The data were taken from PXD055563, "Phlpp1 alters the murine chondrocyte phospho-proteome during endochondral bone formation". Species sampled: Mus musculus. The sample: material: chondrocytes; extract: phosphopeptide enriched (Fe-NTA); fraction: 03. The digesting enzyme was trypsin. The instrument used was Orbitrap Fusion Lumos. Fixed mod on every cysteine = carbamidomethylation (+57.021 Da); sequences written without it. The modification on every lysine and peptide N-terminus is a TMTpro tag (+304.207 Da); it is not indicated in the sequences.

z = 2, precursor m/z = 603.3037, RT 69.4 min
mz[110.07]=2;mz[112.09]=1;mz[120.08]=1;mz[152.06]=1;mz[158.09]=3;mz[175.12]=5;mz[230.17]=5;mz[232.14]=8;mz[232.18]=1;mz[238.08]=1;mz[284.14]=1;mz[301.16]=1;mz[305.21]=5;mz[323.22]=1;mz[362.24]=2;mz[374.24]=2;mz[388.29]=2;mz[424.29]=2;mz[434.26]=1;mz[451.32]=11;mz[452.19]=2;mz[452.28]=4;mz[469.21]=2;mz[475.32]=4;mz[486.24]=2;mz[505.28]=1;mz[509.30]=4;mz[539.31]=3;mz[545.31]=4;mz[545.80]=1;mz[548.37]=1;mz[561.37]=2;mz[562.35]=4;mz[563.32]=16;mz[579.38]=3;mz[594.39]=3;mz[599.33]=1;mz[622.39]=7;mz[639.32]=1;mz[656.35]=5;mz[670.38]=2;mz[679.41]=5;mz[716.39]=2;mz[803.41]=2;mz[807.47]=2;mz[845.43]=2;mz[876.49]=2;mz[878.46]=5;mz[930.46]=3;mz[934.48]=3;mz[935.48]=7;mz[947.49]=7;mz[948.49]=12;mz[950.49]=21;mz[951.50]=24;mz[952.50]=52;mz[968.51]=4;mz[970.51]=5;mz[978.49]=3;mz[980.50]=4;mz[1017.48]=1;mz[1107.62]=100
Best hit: FGLGQS[Phospho]GR (confidence 0.90)
Formula: C43[13C]7H82N13[15N]2O17P
Calculated mass: 1204.5926 Da
Error: +0.2 ppm
Cleavages seen: 7 of 7
Measured neutral mass: 1204.593 Da
Order not shown by the fragments: none
Identified fragments:
| m/z | ion |
|---|---|
| 175.12 | y1 |
| 232.14 | y2 |
| 452.28 | b1 |
| 509.30 | b2 |
| 622.39 | b3 |
| 679.41 | b4 |
| 807.47 | b5 |
| 158.09 | y1-NH3 |
| 301.16 | y3-H3PO4 |
| 486.24 | y5-H3PO4 |
| 599.33 | y6-H3PO4 |
| 656.35 | y7-H3PO4 |
| 876.49 | b6-H3PO4 |
| 424.29 | a1 |
| 594.39 | a3 |
| 112.09 | imm R-NH3 |
| 120.08 | imm F |
| 305.21 | cleaved tag |